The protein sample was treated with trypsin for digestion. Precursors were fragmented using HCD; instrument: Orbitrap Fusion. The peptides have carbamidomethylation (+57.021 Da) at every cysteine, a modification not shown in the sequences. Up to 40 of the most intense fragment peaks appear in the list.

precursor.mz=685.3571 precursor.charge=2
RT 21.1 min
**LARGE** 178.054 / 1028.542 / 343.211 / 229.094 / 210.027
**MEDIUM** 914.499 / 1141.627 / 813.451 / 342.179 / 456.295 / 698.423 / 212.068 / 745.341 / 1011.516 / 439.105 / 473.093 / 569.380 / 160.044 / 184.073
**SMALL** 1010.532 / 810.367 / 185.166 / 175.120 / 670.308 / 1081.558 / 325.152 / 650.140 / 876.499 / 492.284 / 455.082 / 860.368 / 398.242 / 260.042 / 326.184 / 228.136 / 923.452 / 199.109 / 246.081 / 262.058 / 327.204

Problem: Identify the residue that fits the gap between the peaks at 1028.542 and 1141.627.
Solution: Spacing 113.085 -> leucine or isoleucine (L/I), residue mass 113.084.

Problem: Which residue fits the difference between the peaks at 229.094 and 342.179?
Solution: A gap of 113.085 fits leucine or isoleucine (L/I), residue mass 113.084.

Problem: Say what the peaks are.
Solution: y1 +R (175.120), y3 +PA (343.211), y4 +I (456.295), y5 +I (569.380), y6 +E (698.423), y7 +D (813.451), y8 +T (914.499), y9 +N (1028.542), y10 +I (1141.627), b2 +NN (229.094), b3 +I (342.179), y3-NH3 (326.184), y9-H2O (1010.532), y9-NH3 (1011.516), b2-NH3 (212.068), b3-NH3 (325.152), internal NI (228.136)

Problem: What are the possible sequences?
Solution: NNINTDEIIPAR (near certain, 99%)